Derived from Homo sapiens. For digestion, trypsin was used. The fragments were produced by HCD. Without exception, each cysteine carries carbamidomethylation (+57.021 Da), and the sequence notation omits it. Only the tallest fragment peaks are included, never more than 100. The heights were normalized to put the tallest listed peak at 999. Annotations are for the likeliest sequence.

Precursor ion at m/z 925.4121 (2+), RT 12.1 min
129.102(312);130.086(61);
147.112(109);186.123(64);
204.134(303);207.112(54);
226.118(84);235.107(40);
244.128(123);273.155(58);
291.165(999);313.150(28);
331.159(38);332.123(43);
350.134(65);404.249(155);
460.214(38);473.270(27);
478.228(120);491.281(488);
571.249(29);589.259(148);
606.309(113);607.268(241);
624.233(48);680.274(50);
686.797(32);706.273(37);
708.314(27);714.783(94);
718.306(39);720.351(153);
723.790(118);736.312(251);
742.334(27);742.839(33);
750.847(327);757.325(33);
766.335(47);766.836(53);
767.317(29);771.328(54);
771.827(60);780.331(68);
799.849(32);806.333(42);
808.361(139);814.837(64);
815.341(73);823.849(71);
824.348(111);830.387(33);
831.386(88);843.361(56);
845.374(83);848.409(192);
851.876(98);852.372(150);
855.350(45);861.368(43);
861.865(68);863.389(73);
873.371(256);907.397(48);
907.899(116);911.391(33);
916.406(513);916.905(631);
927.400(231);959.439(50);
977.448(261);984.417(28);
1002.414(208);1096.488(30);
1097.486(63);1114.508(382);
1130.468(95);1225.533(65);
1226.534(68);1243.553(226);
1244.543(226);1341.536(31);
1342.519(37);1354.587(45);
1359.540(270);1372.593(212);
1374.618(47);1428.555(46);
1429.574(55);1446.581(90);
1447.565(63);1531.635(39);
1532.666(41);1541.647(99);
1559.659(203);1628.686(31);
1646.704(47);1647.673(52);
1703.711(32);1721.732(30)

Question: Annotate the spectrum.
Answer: 147.112 (y1 +K), 204.134 (y2 +G), 291.165 (y3 +S), 404.249 (y4 +I), 491.281 (y5 +S), 606.309 (y6 +D), 720.351 (y7 +N), 848.409 (y8 +Q), 977.448 (y9 +E), 1114.508 (y10 +H), 1243.553 (y11 +E), 1372.593 (y12 +E), 686.797 (y12++), 750.847 (y13++ +K), 808.361 (y14++ +D), 851.876 (y15++ +S), 235.107 (b2 +FS), 350.134 (b3 +D), 478.228 (b4 +K), 607.268 (b5 +E), 736.312 (b6 +E), 873.371 (b7 +H), 1002.414 (b8 +E), 1130.468 (b9 +Q), 1359.540 (b11 +ND), 680.274 (b11++), 1446.581 (b12 +S), 723.790 (b12++), 1559.659 (b13 +I), 780.331 (b13++), 823.849 (b14++ +S), 1703.711 (b15 +G), 129.102 (y1-H2O), 130.086 (y1-NH3), 186.123 (y2-H2O), 273.155 (y3-H2O), 473.270 (y5-H2O), 831.386 (y8-NH3), 959.439 (y9-H2O), 1097.486 (y10-NH3), 1225.533 (y11-H2O), 1226.534 (y11-NH3), 1354.587 (y12-H2O), 742.334 (y13-NH3++), 799.849 (y14-NH3++), 332.123 (b3-H2O), 460.214 (b4-H2O), 589.259 (b5-H2O), 718.306 (b6-H2O), 1341.536 (b11-H2O), 1342.519 (b11-NH3), 1428.555 (b12-H2O), 714.783 (b12-H2O++), 1541.647 (b13-H2O), 771.328 (b13-H2O++), 1628.686 (b14-H2O), 814.837 (b14-H2O++), 815.341 (b14-NH3++), 843.361 (b15-H2O++), 207.112 (a2), 708.314 (a6), 845.374 (a7), 916.406 (prec-H2O++), 916.905 (prec-NH3++), 244.128 (internal-DK), 313.150 (internal-SDK-H2O), 331.159 (internal-SDK), 742.839 (y13-NH3++ isotope), 771.827 (b13-H2O++ isotope), 824.348 (b14++ isotope), 852.372 (y15++ isotope)

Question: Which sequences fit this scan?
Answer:
* FSDKEEHEQNDSISGK, very high

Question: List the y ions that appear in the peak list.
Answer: y1, y2, y3, y4, y5, y6, y7, y8, y9, y10, y11, y12, y13, y14 and y15.

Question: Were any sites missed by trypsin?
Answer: Yes, 1; the enzyme did not cut after K4.